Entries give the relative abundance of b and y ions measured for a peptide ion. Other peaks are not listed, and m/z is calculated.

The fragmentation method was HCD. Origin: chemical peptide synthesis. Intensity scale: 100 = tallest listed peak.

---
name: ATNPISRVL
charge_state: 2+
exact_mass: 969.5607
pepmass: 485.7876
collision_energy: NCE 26
mz_array: [132.10, 173.09, 231.17, 287.14, 342.72, 384.19, 387.27, 399.75, 420.24, 474.30, 587.39, 684.44, 740.40, 798.48, 839.47]
intensity_array: [4, 9, 1, 6, 32, 1, 3, 29, 2, 15, 11, 100, 2, 23, 2]
assignment: ["y1+", "b2+", "y2+", "b3+", "y6++", "b4+", "y3+", "y7++", "b8++", "y4+", "y5+", "y6+", "b7+", "y7+", "b8+"]

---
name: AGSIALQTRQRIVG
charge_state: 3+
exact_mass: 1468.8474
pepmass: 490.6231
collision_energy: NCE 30
mz_array: [129.07, 175.11, 216.10, 479.28, 535.83, 571.34, 572.35, 627.89, 671.40, 699.91]
intensity_array: [5, 1, 5, 3, 20, 100, 14, 22, 27, 29]
assignment: ["b2+", "y2+", "b3+", "y8++", "y9++", "y10++", "y5+", "y11++", "y12++", "y13++"]

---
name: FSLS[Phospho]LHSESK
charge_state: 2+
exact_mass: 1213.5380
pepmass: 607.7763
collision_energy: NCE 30
mz_array: [147.11, 234.14, 235.11, 348.19, 450.22, 534.24, 587.28, 700.36, 867.36, 981.41, 1067.48]
intensity_array: [65, 54, 48, 100, 33, 14, 50, 14, 33, 8, 12]
assignment: ["y1+", "y2+", "b2+", "b3+", "y4+", "y9++", "y5+", "y6+", "y7+", "b8+", "y9+"]

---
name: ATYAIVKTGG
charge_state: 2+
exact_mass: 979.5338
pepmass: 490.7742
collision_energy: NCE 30
mz_array: [133.06, 173.09, 234.11, 287.68, 323.20, 336.16, 362.20, 404.73, 407.19, 455.26, 461.27, 520.28, 574.36, 619.34, 645.39, 808.46, 848.49, 909.50]
intensity_array: [5, 39, 9, 8, 1, 31, 70, 18, 36, 2, 93, 6, 100, 2, 93, 37, 1, 2]
assignment: ["y2+", "b2+", "y3+", "y6++", "y7++", "b3+", "y4+", "y8++", "b4+", "y9++", "y5+", "b5+", "y6+", "b6+", "y7+", "y8+", "b8+", "y9+"]

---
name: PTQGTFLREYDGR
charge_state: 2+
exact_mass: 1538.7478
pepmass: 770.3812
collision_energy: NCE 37
mz_array: [175.12, 199.11, 232.14, 347.17, 384.19, 485.24, 510.23, 607.30, 632.30, 639.27, 671.33, 721.85, 745.39, 901.49, 1030.53, 1193.59, 1308.62, 1365.64]
intensity_array: [12, 4, 100, 2, 1, 2, 7, 2, 2, 6, 4, 4, 2, 3, 3, 1, 41, 2]
assignment: ["y1+", "b2+", "y2+", "y3+", "b4+", "b5+", "y4+", "y10++", "b6+", "y5+", "y11++", "y12++", "b7+", "b8+", "b9+", "b10+", "b11+", "b12+"]

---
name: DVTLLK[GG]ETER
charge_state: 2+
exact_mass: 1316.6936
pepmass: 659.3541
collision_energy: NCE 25
mz_array: [175.12, 215.10, 304.16, 316.15, 405.21, 429.23, 445.24, 501.78, 534.25, 542.32, 552.31, 776.39, 784.46, 889.47, 1002.56, 1103.61]
intensity_array: [11, 23, 11, 39, 14, 25, 19, 27, 40, 19, 99, 100, 8, 97, 44, 39]
assignment: ["y1+", "b2+", "y2+", "b3+", "y3+", "b4+", "y6++", "y7++", "y4+", "b5+", "y8++", "y5+", "b6+", "y6+", "y7+", "y8+"]

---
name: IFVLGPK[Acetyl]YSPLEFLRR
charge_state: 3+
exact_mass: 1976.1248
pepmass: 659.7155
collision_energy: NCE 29
mz_array: [175.12, 261.16, 360.23, 417.25, 473.31, 509.30, 590.83, 675.88, 724.41, 752.92, 809.46, 858.99, 932.53]
intensity_array: [3, 45, 20, 2, 1, 2, 3, 2, 33, 100, 62, 57, 13]
assignment: ["y1+", "b2+", "b3+", "y6++", "b4+", "y8++", "y9++", "y10++", "y11++", "y12++", "y13++", "y14++", "y15++"]

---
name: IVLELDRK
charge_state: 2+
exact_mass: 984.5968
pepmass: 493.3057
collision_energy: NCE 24
mz_array: [213.16, 303.21, 326.24, 387.23, 418.24, 436.76, 455.29, 531.32, 568.37, 660.37, 683.40, 773.45, 839.50, 872.52]
intensity_array: [46, 13, 7, 51, 5, 21, 5, 16, 2, 27, 4, 100, 3, 9]
assignment: ["b2+", "y2+", "b3+", "y6++", "y3+", "y7++", "b4+", "y4+", "b5+", "y5+", "b6+", "y6+", "b7+", "y7+"]

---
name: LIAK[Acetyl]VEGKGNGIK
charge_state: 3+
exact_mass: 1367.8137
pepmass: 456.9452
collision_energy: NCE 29
mz_array: [147.11, 216.13, 227.18, 284.20, 317.22, 337.20, 451.26, 488.28, 526.81, 536.31, 571.83, 616.38, 628.37, 673.40, 802.44, 901.51]
intensity_array: [19, 3, 12, 3, 4, 2, 13, 9, 2, 24, 100, 7, 24, 16, 26, 33]
assignment: ["y1+", "y4++", "b2+", "b5++", "y3+", "y7++", "y9++", "y5+", "b10++", "y10++", "y11++", "y6+", "y12++", "y7+", "y8+", "y9+"]